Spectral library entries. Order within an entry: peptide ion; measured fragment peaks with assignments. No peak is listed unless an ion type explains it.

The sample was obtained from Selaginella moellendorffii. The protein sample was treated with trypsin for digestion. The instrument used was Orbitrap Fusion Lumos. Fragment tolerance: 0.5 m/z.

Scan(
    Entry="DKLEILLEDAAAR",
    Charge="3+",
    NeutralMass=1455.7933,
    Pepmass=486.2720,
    peaks=[(246.3, 21.0, "y2"), (316.7, 10.2, "y6^2+"), (317.3, 47.5, "y3"), (356.9, 32.9, "b6^2+"), (373.3, 71.5, "y7^2+"), (388.4, 30.7, "y4"), (413.5, 99.0, "b7^2+"), (430.0, 28.2, "y8^2+"), (468.3, 14.0, "b4-H2O"), (478.0, 93.2, "b8^2+"), (503.4, 97.5, "y5"), (504.4, 19.0, "y5 iso1"), (535.6, 30.6, "b9^2+"), (571.1, 72.6, "b10^2+"), (582.5, 9.4, "b5-NH3"), (599.4, 56.5, "b5"), (600.5, 17.7, "b5 iso1"), (606.7, 42.7, "b11^2+"), (632.5, 100.0, "y6"), (633.4, 36.0, "y6 iso1"), (642.3, 14.2, "b12^2+"), (712.6, 90.4, "b6"), (713.6, 35.9, "b6 iso1"), (745.5, 36.2, "y7"), (746.5, 13.1, "y7 iso1"), (825.7, 37.5, "b7"), (826.7, 22.4, "b7 iso1")]
)
Match probability: 99%